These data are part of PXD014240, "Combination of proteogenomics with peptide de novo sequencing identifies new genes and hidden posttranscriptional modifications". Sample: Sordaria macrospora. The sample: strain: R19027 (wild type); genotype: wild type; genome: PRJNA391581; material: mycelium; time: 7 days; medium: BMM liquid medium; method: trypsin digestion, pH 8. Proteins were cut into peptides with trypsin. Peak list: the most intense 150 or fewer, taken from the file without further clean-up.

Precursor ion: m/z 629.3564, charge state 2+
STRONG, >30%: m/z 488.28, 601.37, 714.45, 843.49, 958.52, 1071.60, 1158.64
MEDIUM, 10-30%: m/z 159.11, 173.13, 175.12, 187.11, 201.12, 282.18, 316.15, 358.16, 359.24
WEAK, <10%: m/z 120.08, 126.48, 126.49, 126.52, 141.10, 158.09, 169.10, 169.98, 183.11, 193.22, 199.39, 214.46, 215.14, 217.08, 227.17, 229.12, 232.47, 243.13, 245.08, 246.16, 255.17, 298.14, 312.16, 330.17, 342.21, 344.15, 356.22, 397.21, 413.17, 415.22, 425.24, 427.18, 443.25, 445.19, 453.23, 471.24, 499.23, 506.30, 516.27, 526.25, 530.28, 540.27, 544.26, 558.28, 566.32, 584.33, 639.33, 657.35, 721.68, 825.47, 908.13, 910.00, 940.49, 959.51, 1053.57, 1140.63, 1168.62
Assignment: VSLDEIIEIAR, high
Theoretical neutral mass: 1256.6976 Da; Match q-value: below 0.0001; Protein: 60S ribosomal protein L12 (SMACR_04007, A0A8S8ZKE5); Taxon: Sordaria macrospora; Cleavage: one end was not made by the enzyme; Stretches of unproven order: none
Fragment matches: 175.12 y1, 246.16 y2, 359.24 y3, 488.28 y4, 601.37 y5, 714.45 y6, 843.49 y7, 958.52 y8, 1071.60 y9, 1158.64 y10, 187.11 b2, 415.22 b4, 544.26 b5, 657.35 b6, 158.09 y1-NH3, 342.21 y3-NH3, 1140.63 y10-H2O, 169.10 b2-H2O, 282.18 b3-H2O, 397.21 b4-H2O, 526.25 b5-H2O, 639.33 b6-H2O, 159.11 a2, 516.27 a5, 173.13 int. SL-CO, 183.11 int. SL-H2O, 201.12 int. SL, 215.14 int. EI-CO, 217.08 int. DE-CO, 227.17 int. II, 229.12 int. LD, 243.13 int. EI, 245.08 int. DE, 298.14 int. SLD-H2O, 316.15 int. SLD, 358.16 int. LDE, 445.19 int. SLDE, 471.24 int. LDEI